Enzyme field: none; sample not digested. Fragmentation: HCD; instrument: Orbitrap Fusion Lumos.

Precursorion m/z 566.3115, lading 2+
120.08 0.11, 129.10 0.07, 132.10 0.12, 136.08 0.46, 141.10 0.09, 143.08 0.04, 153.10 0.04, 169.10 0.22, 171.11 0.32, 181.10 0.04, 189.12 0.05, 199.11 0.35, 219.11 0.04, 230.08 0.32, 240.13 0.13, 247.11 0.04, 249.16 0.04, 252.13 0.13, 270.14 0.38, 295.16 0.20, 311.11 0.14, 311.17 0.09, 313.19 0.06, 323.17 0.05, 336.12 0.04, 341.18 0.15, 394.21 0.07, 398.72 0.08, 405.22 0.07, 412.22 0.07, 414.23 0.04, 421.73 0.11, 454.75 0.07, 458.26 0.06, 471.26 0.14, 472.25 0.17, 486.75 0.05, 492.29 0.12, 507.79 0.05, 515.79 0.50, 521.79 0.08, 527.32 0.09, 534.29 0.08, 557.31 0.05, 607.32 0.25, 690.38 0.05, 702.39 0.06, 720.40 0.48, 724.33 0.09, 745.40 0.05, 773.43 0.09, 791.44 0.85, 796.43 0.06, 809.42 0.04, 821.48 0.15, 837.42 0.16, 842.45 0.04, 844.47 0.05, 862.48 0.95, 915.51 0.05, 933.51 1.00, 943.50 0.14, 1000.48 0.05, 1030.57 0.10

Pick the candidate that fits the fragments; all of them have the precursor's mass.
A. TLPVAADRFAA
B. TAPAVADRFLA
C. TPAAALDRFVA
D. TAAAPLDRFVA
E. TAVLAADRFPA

C: TPAAALDRFVA. Count of matched b and y ions: 3 for A, 8 for B, 18 for C, 12 for D and 4 for E.

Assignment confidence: 99%
Identified fragments: 189.12 is y2, 492.29 is y4, 607.32 is y5, 720.40 is y6, 791.44 is y7, 862.48 is y8, 933.51 is y9, 1030.57 is y10, 515.79 is y10++, 199.11 is b2, 270.14 is b3, 341.18 is b4, 412.22 is b5, 796.43 is b8, 398.72 is b8++, 943.50 is b9, 472.25 is b9++, 521.79 is b10++, 702.39 is y6-H2O, 773.43 is y7-H2O, 844.47 is y8-H2O, 915.51 is y9-H2O, 458.26 is y9-H2O++, 181.10 is b2-H2O, 252.13 is b3-H2O, 323.17 is b4-H2O, 394.21 is b5-H2O, 171.11 is a2, 313.19 is a4, 557.31 is parent-H2O++, 141.10 is internal PA-CO, 143.08 is internal AA, 169.10 is internal PA, 240.13 is internal PAA, 311.17 is internal PAAA, 120.08 is imm F
Likely co-fragmented peptide: YM[Oxidation]VDKALYL (2+, m/z 566.29): 132.10 is y1, 295.16 is y2, 311.11 is b2, 724.33 is b6, 821.48 is y7, 837.42 is b7, 1000.48 is b8